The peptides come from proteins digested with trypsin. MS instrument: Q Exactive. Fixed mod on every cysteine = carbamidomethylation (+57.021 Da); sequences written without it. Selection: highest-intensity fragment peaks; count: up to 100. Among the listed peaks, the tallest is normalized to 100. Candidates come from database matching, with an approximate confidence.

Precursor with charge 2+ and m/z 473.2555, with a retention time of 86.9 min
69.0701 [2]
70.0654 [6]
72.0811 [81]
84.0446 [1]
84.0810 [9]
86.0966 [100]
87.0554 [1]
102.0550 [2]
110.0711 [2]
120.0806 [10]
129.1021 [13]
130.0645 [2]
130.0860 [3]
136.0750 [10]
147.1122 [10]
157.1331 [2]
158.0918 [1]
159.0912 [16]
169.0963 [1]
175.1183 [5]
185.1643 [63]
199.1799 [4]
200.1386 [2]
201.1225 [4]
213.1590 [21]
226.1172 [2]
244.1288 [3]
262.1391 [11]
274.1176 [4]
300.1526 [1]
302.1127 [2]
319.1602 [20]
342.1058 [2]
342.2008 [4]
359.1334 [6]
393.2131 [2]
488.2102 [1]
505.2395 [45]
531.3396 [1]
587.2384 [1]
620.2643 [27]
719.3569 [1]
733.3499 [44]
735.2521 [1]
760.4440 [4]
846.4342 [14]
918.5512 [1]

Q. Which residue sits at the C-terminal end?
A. K (lysine).

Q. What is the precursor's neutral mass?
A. 944.496 Da, where the mass equals 2 times (m/z − 1.00728).

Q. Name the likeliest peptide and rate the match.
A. VLIDWGDK, probability 99%

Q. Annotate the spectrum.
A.
* 72.0811 = Imm-V
* 84.0810 = Imm-K-NH3
* 86.0966 = Imm-L/I
* 129.1021 = y1-H2O
* 130.0860 = y1-NH3
* 147.1122 = y1
* 159.0912 = Imm-W
* 185.1643 = a2
* 213.1590 = b2
* 244.1288 = y2-H2O
* 262.1391 = y2
* 274.1176 = internal DW-CO
* 302.1127 = internal DW
* 319.1602 = y3
* 342.2008 = internal LID
* 359.1334 = internal DWG
* 488.2102 = y4-NH3
* 505.2395 = y4
* 620.2643 = y5
* 733.3499 = y6
* 846.4342 = y7

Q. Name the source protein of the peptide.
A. Eukaryotic translation initiation factor 5 (MEDL_11671, A0A8S3QMP5), residues 365 to 372.